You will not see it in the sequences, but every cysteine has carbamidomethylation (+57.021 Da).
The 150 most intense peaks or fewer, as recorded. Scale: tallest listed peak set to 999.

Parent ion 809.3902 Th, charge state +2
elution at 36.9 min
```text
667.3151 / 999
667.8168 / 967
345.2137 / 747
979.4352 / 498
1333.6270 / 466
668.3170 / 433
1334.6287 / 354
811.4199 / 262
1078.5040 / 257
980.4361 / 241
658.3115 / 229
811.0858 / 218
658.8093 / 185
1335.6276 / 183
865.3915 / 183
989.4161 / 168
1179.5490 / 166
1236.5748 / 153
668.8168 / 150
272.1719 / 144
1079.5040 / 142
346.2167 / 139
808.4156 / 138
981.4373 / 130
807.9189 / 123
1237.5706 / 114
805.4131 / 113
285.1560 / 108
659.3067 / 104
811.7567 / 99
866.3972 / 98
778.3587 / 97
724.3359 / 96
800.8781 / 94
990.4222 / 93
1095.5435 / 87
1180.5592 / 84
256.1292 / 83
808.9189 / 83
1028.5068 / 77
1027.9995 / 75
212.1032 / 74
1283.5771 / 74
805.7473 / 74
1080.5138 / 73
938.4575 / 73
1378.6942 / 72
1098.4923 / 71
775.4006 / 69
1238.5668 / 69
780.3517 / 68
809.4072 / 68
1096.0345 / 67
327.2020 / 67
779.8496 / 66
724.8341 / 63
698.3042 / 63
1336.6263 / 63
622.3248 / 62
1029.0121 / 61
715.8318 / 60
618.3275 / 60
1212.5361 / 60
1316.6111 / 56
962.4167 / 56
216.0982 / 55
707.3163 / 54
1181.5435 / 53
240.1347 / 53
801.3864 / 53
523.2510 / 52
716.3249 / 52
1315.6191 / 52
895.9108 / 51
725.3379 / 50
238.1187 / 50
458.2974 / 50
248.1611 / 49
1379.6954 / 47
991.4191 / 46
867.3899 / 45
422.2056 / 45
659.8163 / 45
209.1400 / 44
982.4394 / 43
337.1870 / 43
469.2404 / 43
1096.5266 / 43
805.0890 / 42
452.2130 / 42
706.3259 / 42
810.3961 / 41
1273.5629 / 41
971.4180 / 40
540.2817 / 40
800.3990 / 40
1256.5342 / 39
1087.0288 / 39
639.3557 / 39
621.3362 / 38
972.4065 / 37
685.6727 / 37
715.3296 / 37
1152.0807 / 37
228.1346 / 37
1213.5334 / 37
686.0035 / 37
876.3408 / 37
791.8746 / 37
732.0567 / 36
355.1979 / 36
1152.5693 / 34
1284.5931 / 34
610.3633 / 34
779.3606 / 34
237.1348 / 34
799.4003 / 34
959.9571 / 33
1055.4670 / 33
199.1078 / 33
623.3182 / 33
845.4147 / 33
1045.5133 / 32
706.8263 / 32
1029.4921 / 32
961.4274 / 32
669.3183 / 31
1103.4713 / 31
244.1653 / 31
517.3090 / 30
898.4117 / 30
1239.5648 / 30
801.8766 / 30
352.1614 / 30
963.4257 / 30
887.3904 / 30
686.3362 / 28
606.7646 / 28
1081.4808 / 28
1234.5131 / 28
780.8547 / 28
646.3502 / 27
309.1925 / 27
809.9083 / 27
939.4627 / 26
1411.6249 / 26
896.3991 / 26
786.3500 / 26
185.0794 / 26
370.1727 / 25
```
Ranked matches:
1. GLNPGTVNSCCIPTK (99%)
Chemical formula: C66H112N20O23S2
Theoretical neutral mass: 1616.7651 Da
Intensity explained: 66%
Organism: Homo sapiens
Labelled peaks: 667.3151 is y12++, 667.8168 is y12++ 13C, 345.2137 is y3, 979.4352 is y8, 1333.6270 is y12, 668.3170 is y12++ 13C2, 1334.6287 is y12 13C, 1078.5040 is y9, 980.4361 is y8 13C, 658.3115 is y12-H2O++, 658.8093 is y12-H2O++ 13C, 1335.6276 is y12 13C2, 865.3915 is y7, 1179.5490 is y10, 1236.5748 is y11, 668.8168 is y12++ 13C3, 1079.5040 is y9 13C, 346.2167 is y3 13C, 981.4373 is y8 13C2, 1237.5706 is y11 13C, 285.1560 is b3, 659.3067 is y12-H2O++ 13C2, 866.3972 is y7 13C, 778.3587 is y6, 724.3359 is y13++, 800.8781 is parent-NH3++, 1180.5592 is y10 13C, 256.1292 is int. PGT, 212.1032 is int. NP, 1080.5138 is y9 13C2, 1238.5668 is y11 13C2, 327.2020 is y3-H2O, 724.8341 is y13++ 13C, 1336.6263 is y12 13C3, 622.3248 is b7-NH3, 715.8318 is y13-NH3++, 618.3275 is y5, 1316.6111 is y12-H2O 13C, 962.4167 is y8-NH3, 801.3864 is parent-NH3++ 13C, 523.2510 is b6-NH3, 1315.6191 is y12-H2O, 725.3379 is y13++ 13C2, 238.1187 is int. PGT-H2O, 458.2974 is y4, 248.1611 is y2, 422.2056 is b5-NH3, 982.4394 is y8 13C3, 469.2404 is int. PGTVN, 1273.5629 is b12, 540.2817 is b6, 1256.5342 is b12-NH3, 621.3362 is b7-H2O, 715.3296 is y13-H2O++, 228.1346 is int. LN, 355.1979 is int. PGTV, 779.3606 is y6 13C, 199.1078 is int. PT, 961.4274 is y8-H2O, 1239.5648 is y11 13C3, 963.4257 is y8-NH3 13C, 370.1727 is int. NPGT

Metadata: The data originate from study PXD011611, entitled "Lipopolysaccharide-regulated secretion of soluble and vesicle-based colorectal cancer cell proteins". Biological source: Homo sapiens. Recorded for this sample: health: colorectal cancer. Digest: trypsin. The peptide ions were fragmented by HCD; the mass spectrometer was Q Exactive.